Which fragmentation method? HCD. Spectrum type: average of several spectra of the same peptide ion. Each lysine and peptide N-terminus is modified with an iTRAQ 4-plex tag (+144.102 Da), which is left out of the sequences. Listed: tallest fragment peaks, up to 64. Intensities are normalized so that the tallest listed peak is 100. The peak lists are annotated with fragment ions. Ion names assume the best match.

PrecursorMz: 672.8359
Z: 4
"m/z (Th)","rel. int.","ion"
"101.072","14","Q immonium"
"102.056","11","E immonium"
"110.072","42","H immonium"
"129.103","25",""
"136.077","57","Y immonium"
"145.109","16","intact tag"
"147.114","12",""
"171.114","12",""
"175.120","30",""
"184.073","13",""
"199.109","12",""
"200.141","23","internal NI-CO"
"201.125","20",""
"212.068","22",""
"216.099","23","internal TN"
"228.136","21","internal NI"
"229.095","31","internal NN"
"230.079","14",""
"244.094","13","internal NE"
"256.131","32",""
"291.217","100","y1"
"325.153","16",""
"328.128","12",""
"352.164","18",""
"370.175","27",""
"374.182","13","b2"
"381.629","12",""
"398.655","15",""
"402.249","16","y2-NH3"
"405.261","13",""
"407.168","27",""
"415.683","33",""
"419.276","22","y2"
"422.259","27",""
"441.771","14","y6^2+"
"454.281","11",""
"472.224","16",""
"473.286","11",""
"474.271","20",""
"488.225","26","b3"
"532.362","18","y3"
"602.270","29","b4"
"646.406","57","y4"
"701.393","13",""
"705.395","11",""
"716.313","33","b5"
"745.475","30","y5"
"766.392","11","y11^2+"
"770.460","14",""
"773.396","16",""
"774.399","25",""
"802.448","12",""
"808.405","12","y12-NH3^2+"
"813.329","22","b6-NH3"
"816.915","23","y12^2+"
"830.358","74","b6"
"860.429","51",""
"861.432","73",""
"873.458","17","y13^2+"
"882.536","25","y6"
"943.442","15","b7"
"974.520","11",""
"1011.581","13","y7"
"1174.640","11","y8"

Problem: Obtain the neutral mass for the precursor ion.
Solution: 2687.314 Da, i.e. (m/z − 1.00728) × 4.

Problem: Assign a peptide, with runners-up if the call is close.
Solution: {"DNNNNNIITNNEYEHVNLQK": 0.99}

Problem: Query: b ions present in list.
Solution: b2, b3, b4, b5, b6 and b7.

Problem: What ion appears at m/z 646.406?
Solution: m/z 646.406 is identified as y4, representing the last 4 residues (NLQK), charge 1+.

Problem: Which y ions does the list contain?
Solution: y1, y2, y3, y4, y5, y6, y7, y8, y11, y12 and y13.